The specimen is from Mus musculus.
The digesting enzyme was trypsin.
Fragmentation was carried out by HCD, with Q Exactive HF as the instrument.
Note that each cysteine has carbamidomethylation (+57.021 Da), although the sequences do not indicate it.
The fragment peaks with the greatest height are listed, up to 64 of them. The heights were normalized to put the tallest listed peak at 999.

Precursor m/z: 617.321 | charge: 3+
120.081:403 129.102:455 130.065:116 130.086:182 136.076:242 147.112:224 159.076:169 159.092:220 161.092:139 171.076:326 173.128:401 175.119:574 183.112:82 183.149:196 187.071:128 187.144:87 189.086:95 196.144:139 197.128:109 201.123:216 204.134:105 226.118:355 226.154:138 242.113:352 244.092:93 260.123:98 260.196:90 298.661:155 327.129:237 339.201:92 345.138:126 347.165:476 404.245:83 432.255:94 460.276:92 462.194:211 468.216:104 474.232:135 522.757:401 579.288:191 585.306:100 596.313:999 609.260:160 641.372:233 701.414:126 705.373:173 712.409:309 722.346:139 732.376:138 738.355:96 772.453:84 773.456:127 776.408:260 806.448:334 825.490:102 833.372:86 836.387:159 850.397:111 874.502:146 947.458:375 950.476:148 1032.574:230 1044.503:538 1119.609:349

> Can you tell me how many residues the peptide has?
17 residues long.

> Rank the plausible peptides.
KPAQGNPLPPQIFN(deam)GDR
ID confidence: 99%

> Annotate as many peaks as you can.
120.081 imm. F | 175.119 y1 | 226.154 b2 | 298.661 b6²⁺ | 339.201 internal PQI | 347.165 y3 | 462.194 y4 | 468.216 internal PAQGN | 474.232 y8²⁺ | 522.757 y9²⁺ | 579.288 b6-NH3 | 596.313 b6 | 609.260 y5 | 722.346 y6 | 806.448 b8 | 833.372 y7-NH3 | 850.397 y7 | 947.458 y8 | 1044.503 y9

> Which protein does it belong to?
SH3 domain-binding glutamic acid-rich-like protein 2 (Sh3bgrl2, Q8BG73), residues 58 to 74.

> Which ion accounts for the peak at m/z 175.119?
The ion y1 gives the peak at m/z 175.119; it corresponds to the last residue (R), charge 1+.

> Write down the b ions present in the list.
b2, b6 and b8.

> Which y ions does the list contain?
y1, y3, y4, y5, y6, y7, y8 and y9.